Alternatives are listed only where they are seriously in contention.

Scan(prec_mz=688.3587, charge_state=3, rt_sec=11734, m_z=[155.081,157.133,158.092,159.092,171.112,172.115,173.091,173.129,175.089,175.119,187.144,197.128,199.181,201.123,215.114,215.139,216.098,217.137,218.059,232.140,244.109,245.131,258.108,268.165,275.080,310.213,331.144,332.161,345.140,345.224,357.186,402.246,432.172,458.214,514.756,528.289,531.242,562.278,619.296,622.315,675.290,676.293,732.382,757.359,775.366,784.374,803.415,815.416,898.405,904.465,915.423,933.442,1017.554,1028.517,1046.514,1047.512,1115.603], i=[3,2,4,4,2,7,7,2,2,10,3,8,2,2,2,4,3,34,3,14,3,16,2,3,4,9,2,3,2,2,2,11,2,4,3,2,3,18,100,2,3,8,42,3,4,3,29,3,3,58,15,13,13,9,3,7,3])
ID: MLSSQEVGTLITALGC(cam)GIGR
Confidence in the match: 99%
Formula: C86H151N25O29S2
Calculated mass: 2062.0551 Da
Error: -0.4 ppm
Share of listed intensity explained: 87%
Backbone bonds with an ion: 15 of 19
Source protein: DNA gyrase subunit B (gyrB, Q9I7C2)
Taxon: Pseudomonas aeruginosa
Neutral mass: 2062.054 Da
Fragment assignments: TA-H2O internal (155.08); y1-NH3 (158.09); LG internal (171.11); TA internal (173.09); LS-CO internal (173.13); y1 (175.12); TL-CO internal (187.14); TL-H2O internal (197.13); LS internal (201.12); y2-NH3 (215.11); TL internal (215.14); SQ internal (216.10); a2 (217.14); GC(cam) internal (218.06); y2 (232.14); b2 (245.13); QE internal (258.11); GC(cam)G internal (275.08); LGC(cam) internal (331.14); b3 (332.16); SQE internal (345.14); y3 (345.22); y4 (402.25); SSQE internal (432.17); y5 (562.28); y6 (619.30); b6 (676.29); y7 (732.38); b7-H2O (757.36); b7 (775.37); y8 (803.42); y9 (904.47); b9-H2O (915.42); b9 (933.44); y10 (1017.55); b10-H2O (1028.52); b10 (1046.51)

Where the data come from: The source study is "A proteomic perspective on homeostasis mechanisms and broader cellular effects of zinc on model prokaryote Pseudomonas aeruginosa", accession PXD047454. The sample was obtained from Pseudomonas aeruginosa PAO1. The sample: material: cells; medium: M9 minimal medium; time: 16 h (mid-log phase). The proteins underwent trypsin digestion. The spectra were recorded on Q Exactive.